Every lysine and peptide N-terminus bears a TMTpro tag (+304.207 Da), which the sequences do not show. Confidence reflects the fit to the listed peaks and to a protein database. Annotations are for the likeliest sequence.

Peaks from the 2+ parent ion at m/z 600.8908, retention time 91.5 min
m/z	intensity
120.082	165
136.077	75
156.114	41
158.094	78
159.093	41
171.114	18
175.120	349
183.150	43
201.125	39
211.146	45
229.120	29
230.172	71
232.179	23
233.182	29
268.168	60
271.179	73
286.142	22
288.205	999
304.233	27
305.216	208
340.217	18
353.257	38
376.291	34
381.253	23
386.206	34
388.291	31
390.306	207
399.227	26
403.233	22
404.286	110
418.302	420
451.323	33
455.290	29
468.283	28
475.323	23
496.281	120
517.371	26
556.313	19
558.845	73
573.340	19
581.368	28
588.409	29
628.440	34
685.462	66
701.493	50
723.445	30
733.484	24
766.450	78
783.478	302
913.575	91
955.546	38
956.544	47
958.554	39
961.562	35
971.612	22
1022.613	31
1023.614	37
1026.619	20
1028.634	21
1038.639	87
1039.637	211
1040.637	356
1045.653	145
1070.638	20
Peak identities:
158.094 → y1-NH3
171.114 → LG internal
175.120 → y1
183.150 → PL-CO internal
201.125 → LD-CO internal
211.146 → PL internal
229.120 → LD internal
268.168 → PLG internal
271.179 → y2-NH3
286.142 → GLD internal
288.205 → y2
305.216 → intact tag
381.253 → PLGL internal
386.206 → y3-NH3
390.306 → a1
399.227 → LGLD internal
403.233 → y3
418.302 → b1
496.281 → PLGLD internal
556.313 → y5-NH3
573.340 → y5
628.440 → b3
685.462 → b4
766.450 → y7-NH3
783.478 → y7
913.575 → b6
Suggested sequence: IPLGLDLR
Certainty: high
Could also be: none close
Modified residues: only the fixed ones
Elemental formula: C49[13C]7H98N12[15N]2O14
Theoretical neutral mass: 1199.7562 Da
Bond coverage: 6 of 7
Protein match: SURP and G-patch domain-containing protein 2 (Sugp2, Q8CH09)
Location: 288-295
Protein's organism: Mus musculus
Observed mass: 1199.767 Da
Residues the ladder does not order: P2-L3

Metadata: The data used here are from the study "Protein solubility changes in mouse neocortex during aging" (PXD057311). The sample was sourced from Mus musculus. Experimental condition: run type: fraction series; material: neocortex; fraction: basic pH fraction 20. The peptides come from proteins digested with trypsin. Fragmentation: HCD; instrument: Orbitrap Exploris 480.